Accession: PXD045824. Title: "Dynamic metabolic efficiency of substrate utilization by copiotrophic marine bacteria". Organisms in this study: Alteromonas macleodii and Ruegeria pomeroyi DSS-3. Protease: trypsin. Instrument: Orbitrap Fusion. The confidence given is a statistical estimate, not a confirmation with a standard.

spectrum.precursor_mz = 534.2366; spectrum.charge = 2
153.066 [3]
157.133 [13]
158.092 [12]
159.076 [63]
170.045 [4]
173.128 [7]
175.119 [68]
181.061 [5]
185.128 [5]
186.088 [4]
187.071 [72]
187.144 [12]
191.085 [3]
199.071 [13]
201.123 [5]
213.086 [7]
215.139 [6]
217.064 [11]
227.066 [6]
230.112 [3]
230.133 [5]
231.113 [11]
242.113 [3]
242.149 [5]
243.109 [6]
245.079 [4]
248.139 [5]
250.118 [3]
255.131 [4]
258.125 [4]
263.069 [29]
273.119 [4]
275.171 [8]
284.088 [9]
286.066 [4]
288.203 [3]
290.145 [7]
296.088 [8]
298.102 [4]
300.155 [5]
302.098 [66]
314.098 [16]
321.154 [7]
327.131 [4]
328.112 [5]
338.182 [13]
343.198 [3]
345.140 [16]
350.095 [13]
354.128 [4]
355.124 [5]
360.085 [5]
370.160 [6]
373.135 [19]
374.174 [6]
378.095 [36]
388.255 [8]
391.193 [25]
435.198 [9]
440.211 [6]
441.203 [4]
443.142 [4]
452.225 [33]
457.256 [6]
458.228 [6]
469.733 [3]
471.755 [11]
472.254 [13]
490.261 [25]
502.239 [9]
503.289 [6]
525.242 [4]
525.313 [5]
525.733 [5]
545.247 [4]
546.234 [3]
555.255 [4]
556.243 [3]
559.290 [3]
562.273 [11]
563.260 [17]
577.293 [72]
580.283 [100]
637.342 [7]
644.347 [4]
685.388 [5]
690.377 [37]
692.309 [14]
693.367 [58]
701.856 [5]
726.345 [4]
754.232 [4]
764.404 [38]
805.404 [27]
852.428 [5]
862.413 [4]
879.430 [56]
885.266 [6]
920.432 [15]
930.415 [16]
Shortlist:
* M(ox)DDLSVTDR	99%
Modified residues: oxidation on M1
Chemical formula: C41H70N12O19S
Explained intensity: 30%
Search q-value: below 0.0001
Observed mass: 1066.459 Da
Ion assignments: y1+ 175.119, y2+ 290.145, y3+ 391.193, y4+ 490.261, y5+ 577.293, y6+ 690.377, y7+ 805.404, y8+ 920.432, b2+ 263.069, b3+ 378.095, y1-NH3+ 158.092, y2-NH3+ 273.119, y4-H2O+ 472.254, b2-CH4SO+ 199.071, b3-CH4SO+ 314.098, b3-H2O+ 360.085, parent-CH4SO++ 502.239
Likely co-fragmented peptide: GEDAIQNYR, charge 2, m/z 533.25; its peaks: b2+ 187.071, b3+ 302.098, y2+ 338.182, b4+ 373.135, y3+ 452.225, y4+ 580.283, y5+ 693.367, y6+ 764.404, y7+ 879.430